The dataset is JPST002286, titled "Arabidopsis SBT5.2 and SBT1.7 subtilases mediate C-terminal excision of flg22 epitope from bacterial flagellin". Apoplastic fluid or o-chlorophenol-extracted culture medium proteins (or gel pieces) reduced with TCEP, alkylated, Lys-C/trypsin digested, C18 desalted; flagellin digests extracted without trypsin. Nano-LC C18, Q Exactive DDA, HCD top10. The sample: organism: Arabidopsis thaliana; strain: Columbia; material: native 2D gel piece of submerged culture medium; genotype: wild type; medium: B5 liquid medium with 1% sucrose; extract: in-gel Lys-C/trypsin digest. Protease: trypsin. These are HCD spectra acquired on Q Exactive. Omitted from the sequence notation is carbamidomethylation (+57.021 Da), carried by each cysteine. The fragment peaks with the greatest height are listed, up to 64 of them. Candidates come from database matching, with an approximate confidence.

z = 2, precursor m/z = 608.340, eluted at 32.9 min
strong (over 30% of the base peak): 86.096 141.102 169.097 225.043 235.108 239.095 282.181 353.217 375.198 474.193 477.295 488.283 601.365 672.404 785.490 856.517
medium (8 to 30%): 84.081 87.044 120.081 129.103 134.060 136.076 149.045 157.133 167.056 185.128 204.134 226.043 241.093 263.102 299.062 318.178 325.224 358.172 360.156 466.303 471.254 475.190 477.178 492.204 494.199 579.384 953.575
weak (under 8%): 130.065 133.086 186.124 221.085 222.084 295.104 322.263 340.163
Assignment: DFPALAILGNGK
Match confidence: 99%
Close rivals: none in contention
Mods: none
Formula: C56H90N14O16
Calculated mass: 1214.6659 Da
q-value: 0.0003
Order not fixed by the main ion series: D1-F2, G11-K12
Ion assignments: 235.108 is a2, 169.097 is int(PA), 672.404 is y7, 785.490 is y8, 477.295 is y10++, 141.102 is int(PA-CO), 488.283 is y5, 375.198 is y4, 282.181 is int(PAL), 601.365 is y6, 353.217 is int(PALA), 856.517 is y9, 86.096 is imm. L/I, 120.081 is imm. F, 953.575 is y10, 263.102 is b2, 466.303 is int(PALAI), 204.134 is y2, 360.156 is b3, 358.172 is y4-NH3, 185.128 is int(AL), 318.178 is y3, 157.133 is int(AL-CO), 579.384 is int(PALAIL), 84.081 is imm. K-NH3, 129.103 is y1-H2O, 471.254 is y5-NH3, 186.124 is y2-H2O